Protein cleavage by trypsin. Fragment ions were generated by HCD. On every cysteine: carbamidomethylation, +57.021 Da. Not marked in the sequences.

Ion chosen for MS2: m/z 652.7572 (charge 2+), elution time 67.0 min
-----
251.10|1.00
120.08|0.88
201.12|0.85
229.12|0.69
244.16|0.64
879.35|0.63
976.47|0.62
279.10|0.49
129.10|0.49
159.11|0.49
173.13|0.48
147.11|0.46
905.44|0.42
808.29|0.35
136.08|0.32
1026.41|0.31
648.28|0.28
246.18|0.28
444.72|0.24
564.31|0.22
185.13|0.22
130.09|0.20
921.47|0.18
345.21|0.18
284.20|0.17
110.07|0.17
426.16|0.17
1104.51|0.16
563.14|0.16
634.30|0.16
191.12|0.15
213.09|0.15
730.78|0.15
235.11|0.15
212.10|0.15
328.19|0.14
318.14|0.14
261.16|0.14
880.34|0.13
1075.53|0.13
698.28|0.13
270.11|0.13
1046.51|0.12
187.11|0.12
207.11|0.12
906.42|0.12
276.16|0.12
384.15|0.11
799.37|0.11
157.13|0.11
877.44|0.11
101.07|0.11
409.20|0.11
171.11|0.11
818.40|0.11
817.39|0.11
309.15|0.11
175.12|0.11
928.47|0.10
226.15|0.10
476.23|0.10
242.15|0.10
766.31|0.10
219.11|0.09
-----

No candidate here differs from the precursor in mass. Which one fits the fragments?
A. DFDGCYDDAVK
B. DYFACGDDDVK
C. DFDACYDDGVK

The answer is B, DYFACGDDDVK. Looking at matched b and y ions, we get 2 for A, 8 for B and 2 for C.

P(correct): 0.99
Ions assigned: 120.08 F immonium, 129.10 y1-H2O, 130.09 y1-NH3, 136.08 Y immonium, 147.11 y1, 246.18 y2, 251.10 a2, 279.10 b2, 426.16 b3, 476.23 y4, 648.28 y6, 879.35 y8, 1026.41 y9